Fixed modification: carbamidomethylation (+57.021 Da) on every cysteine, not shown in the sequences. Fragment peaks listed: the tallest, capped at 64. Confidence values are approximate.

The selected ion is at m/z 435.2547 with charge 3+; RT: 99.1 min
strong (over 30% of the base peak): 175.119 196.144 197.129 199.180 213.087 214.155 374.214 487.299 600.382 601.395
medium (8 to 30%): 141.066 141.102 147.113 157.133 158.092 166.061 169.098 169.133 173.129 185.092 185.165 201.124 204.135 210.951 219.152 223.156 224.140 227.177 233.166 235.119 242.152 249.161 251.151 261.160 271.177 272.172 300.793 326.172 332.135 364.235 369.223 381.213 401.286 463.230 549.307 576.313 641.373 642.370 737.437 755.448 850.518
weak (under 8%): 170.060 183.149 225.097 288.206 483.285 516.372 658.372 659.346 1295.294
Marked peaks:
mz,ion
158.092,y1-NH3
175.119,y1
214.155,a2
224.140,b2-H2O
242.152,b2
326.172,int. LPD
364.235,int. IHL
369.223,y6(2+)
374.214,y3
463.230,int. PDIH
483.285,y8(2+)
487.299,y4
549.307,b5-H2O
576.313,int. PDIHL
600.382,y5
737.437,y6
850.518,y7
First choice: QLPDIHLLAQR, secure
Modifications: none | Elemental formula: C58H98N18O16 | Precursor error: +1.1 ppm | Matched intensity: 39% | Bonds covered: 8 of 10 | Neutral mass: 1302.742 Da

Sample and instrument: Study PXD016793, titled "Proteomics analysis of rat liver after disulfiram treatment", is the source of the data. Species sampled: Rattus norvegicus. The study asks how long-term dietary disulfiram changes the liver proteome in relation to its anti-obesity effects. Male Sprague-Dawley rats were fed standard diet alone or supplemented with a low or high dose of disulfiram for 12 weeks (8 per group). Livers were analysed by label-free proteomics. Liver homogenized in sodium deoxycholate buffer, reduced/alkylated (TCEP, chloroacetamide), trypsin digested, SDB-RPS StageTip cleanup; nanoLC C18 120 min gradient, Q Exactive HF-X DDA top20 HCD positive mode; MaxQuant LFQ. Sample details: strain: Sprague-Dawley; material: liver; treatment: disulfiram; dose: 100 mg/kg body weight; medium: standard diet; time: 12 weeks. Digest: trypsin. The data were collected using HCD fragmentation.